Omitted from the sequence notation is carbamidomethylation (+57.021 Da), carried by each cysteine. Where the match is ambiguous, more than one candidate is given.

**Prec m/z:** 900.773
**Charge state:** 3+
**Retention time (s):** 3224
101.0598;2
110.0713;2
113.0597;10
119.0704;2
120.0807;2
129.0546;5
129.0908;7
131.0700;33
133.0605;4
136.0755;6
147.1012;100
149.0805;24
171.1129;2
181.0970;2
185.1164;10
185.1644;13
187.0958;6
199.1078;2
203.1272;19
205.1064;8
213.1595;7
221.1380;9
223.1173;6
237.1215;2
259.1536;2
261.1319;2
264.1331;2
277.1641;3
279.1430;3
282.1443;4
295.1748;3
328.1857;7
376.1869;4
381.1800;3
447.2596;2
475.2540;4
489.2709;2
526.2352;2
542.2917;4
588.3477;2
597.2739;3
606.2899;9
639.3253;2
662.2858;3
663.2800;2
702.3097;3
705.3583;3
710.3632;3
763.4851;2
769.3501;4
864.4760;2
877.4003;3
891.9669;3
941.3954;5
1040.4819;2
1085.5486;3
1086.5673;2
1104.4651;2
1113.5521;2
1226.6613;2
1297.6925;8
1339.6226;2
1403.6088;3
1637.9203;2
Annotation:
381.1800 y3
606.2899 y5
769.3501 y6
941.3954 y8
1104.4651 y9
1403.6088 y12
702.3097 y12++
213.1595 b2
328.1857 b3
475.2540 b4
1226.6613 b10
1297.6925 b11
542.2917 y5-CH4SO
705.3583 y6-CH4SO
877.4003 y8-CH4SO
1339.6226 y12-CH4SO
185.1644 a2
447.2596 a4
376.1869 int. LDF
489.2709 int. LDFI
110.0713 immonium H
120.0807 immonium F
136.0755 immonium Y
Proposed peptides:
1. VLDFILGW(diox)HLAPTTYGDYPQSM(ox)K	probable, 85%
2. anything else	unlikely, 15%
Modified residues: dioxidation on W8 and oxidation on M22; Formula: C125H182N28O37S; Monoisotopic mass: 2699.2941 Da; Intensity explained: 25%

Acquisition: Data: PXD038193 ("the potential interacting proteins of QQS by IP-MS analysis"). Sample origin: Arabidopsis thaliana. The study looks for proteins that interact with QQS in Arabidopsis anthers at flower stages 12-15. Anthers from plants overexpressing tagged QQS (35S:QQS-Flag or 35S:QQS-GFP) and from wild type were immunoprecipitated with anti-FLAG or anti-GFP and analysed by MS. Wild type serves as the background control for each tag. Sample conditions: material: anthers; time: flower stage 12-15; genotype: wild type; extract: anti-GFP immunoprecipitation. Digestion: trypsin. Spectra were recorded on LTQ using HCD fragmentation.